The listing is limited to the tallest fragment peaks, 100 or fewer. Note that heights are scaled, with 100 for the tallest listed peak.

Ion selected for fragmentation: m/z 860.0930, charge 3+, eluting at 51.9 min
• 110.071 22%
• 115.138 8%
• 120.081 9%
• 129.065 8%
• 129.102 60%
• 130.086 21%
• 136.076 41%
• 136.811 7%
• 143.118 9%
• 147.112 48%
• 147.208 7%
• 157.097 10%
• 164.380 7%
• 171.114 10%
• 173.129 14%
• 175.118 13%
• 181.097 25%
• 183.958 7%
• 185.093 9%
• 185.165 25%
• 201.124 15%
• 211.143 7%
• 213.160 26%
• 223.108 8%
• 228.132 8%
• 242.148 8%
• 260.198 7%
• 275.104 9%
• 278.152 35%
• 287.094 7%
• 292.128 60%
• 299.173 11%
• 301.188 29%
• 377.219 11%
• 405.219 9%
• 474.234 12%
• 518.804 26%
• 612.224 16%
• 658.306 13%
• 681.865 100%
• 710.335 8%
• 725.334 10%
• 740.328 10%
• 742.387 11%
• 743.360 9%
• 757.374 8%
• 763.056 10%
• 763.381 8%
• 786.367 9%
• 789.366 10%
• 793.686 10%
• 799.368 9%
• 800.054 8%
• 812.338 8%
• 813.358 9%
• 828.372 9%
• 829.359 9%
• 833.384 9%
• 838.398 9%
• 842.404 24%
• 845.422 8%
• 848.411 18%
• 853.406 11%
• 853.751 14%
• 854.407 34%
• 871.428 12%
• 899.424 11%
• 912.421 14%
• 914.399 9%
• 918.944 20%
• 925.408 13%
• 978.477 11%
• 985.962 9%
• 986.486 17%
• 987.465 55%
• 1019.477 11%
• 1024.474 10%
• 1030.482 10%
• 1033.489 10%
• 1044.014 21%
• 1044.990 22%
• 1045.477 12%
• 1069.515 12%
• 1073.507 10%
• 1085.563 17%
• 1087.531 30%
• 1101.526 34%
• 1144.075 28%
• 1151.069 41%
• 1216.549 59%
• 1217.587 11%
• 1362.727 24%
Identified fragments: imm. H = 110.071, y1-H2O = 129.102, y1-NH3 = 130.086, imm. Y = 136.076, y1 = 147.112, int LS-CO = 173.129, int LV-CO = 185.165, int LS = 201.124, int LV = 213.160, int QL = 242.148, b2-NH3 = 275.104, y2 = 278.152, b2 = 292.128, y3 = 377.219, b3 = 405.219, b4-H2O = 474.234, y8++ = 518.804, y11++ = 681.865, b6 = 742.387, y19+++ = 763.056, y14-H2O++ = 845.422, b7-H2O = 853.406, y14++ = 854.407, b7 = 871.428, y15++ = 918.944, y16-H2O++ = 978.477, y16++ = 987.465, y17++ = 1044.014, b17++ = 1044.990, y18++ = 1087.531, b9 = 1101.526, y19++ = 1144.075, b19++ = 1151.069, b10 = 1216.549, y11 = 1362.727
Candidate: YQLSIHETEDPNDNRYLLVMK, probability 99%
Formula: C113H176N30O37S | Theoretical neutral mass: 2577.2533 Da | Explained intensity: 61% | Bonds covered: 13 of 20 | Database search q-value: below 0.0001 | Neutral mass: 2577.257 Da

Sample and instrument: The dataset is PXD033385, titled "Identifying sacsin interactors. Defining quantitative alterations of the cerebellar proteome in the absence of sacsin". The study's record names Homo sapiens and Mus musculus. Recorded for this sample: strain: C57BL/6; material: cerebellum; genotype: wild type; extract: whole tissue lysate (8 M urea); method: Orbitrap Exploris 480. The digesting enzyme was trypsin. For these spectra the fragmentation method was HCD.